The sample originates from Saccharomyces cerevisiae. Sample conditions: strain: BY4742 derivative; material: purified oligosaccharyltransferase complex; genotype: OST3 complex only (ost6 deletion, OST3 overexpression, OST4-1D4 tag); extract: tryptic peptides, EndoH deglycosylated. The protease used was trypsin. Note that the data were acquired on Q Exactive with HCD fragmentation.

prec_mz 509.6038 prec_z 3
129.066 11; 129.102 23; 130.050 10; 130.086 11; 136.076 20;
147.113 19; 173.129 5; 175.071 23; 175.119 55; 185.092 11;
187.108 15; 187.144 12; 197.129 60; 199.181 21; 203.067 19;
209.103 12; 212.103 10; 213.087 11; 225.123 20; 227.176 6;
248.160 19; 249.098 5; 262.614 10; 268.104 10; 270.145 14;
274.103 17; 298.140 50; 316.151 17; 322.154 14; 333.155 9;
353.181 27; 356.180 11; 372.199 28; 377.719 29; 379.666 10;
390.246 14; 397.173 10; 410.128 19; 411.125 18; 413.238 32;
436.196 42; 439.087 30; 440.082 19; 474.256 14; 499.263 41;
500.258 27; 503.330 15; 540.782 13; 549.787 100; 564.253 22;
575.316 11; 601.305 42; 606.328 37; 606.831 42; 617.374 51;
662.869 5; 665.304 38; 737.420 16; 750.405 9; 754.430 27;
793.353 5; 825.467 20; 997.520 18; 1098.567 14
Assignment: DSIITGDAHNISKR
Posterior probability: 99%
Mods: none; Chemical formula: C63H107N21O23; Calculated monoisotopic mass: 1525.7849 Da; Bonds covered: 10 of 13; Protein: Cell wall integrity and stress response component 2 (WSC2, P53832); Position in protein: 420-433; Taxon: Saccharomyces cerevisiae; Observed mass: 1525.790 Da; Residues whose order the peaks leave open: D1-S2, G6-D7, S12-K13
Identified fragments:
129.066 11 = ?; 129.102 23 = ?; 130.050 10 = ?; 130.086 11 = ?; 136.076 20 = ?;
147.113 19 = ?; 173.129 5 = ?; 175.071 23 = a2; 175.119 55 = y1; 185.092 11 = ?;
187.108 15 = ?; 187.144 12 = ?; 197.129 60 = ?; 199.181 21 = II-CO internal; 203.067 19 = b2;
209.103 12 = AH internal; 212.103 10 = ?; 213.087 11 = ?; 225.123 20 = ?; 227.176 6 = II internal;
248.160 19 = ?; 249.098 5 = ?; 262.614 10 = ?; 268.104 10 = ?; 270.145 14 = ?;
274.103 17 = TGD internal; 298.140 50 = b3-H2O; 316.151 17 = b3; 322.154 14 = ?; 333.155 9 = ?;
353.181 27 = ?; 356.180 11 = ?; 372.199 28 = ?; 377.719 29 = y6^2; 379.666 10 = ?;
390.246 14 = y3; 397.173 10 = ?; 410.128 19 = ?; 411.125 18 = ?; 413.238 32 = y7^2;
436.196 42 = ?; 439.087 30 = ?; 440.082 19 = ?; 474.256 14 = ?; 499.263 41 = y9^2;
500.258 27 = ?; 503.330 15 = y4; 540.782 13 = y10-H2O^2; 549.787 100 = y10^2; 564.253 22 = ?;
575.316 11 = ?; 601.305 42 = ?; 606.328 37 = y11^2; 606.831 42 = y11^2 isotope; 617.374 51 = y5;
662.869 5 = y12^2; 665.304 38 = ?; 737.420 16 = ?; 750.405 9 = ?; 754.430 27 = y6;
793.353 5 = ?; 825.467 20 = y7; 997.520 18 = y9; 1098.567 14 = y10